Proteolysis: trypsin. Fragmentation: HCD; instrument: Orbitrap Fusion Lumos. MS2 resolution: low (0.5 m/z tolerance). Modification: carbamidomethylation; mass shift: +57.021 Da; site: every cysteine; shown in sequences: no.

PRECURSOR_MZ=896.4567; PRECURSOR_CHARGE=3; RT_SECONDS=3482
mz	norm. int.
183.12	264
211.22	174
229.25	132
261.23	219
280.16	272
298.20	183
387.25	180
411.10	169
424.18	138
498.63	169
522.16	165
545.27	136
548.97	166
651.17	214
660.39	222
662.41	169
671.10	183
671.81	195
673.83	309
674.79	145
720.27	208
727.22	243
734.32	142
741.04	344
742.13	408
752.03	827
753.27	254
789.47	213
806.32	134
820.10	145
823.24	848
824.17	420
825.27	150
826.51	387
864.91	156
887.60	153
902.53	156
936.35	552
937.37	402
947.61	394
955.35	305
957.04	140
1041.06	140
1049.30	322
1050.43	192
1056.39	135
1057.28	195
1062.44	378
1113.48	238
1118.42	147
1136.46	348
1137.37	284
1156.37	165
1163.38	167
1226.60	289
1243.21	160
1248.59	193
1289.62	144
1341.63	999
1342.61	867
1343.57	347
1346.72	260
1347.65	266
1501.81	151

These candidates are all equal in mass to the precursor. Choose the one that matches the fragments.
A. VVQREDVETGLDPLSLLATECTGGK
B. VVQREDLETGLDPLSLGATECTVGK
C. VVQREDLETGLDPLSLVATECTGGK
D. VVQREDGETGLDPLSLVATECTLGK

The answer is VVQREDVETGLDPLSLLATECTGGK, option A.

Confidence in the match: near certain
Ion assignments:
  261.23 y3
  522.16 y5
  651.17 y6
  662.41 b12-H2O++
  671.81 b12++
  673.83 y13++
  720.27 b13++
  727.22 b6
  734.32 y7-H2O
  752.03 y7
  806.32 y8-NH3
  820.10 b15++
  823.24 y8
  824.17 y8 iso1
  826.51 b7
  936.35 y9
  937.37 y9 iso1
  955.35 b8
  1049.30 y10
  1050.43 y10 iso1
  1056.39 b9
  1113.48 b10
  1118.42 y11-H2O
  1136.46 y11
  1137.37 y11 iso1
  1163.38 b21++
  1226.60 b11
  1341.63 b12
  1342.61 b12 iso1
  1346.72 y13
  1347.65 y13 iso1